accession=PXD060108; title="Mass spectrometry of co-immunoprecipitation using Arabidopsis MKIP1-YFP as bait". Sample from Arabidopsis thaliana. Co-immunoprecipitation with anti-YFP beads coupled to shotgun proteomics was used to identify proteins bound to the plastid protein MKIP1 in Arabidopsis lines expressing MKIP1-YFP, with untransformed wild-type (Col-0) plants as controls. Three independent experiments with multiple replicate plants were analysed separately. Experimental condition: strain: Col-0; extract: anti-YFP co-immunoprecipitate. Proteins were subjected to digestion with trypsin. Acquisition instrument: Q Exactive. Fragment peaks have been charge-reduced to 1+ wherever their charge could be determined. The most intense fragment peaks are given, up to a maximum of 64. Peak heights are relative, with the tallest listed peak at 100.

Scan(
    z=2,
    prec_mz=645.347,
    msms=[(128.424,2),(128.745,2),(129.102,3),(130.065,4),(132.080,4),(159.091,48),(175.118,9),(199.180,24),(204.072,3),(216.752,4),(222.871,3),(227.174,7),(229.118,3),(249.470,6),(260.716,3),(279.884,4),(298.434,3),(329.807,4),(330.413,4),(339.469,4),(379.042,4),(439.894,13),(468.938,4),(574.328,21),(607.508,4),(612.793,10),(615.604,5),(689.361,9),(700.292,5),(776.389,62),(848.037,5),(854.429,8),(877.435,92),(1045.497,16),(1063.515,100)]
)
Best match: LLWTSDSQALR
Reliability: very strong
Mods: none; Molecular formula: C57H92N16O18; Calculated mass: 1288.6776 Da; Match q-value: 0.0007
Fragment ions:
ion	m/z
imm(W)	159.091
y(1)	175.118
a(2)	199.180
b(2)	227.174
y(5)	574.328
y(6)	689.361
y(7)	776.389
y(8)	877.435
y(9)-18	1045.497
y(9)	1063.515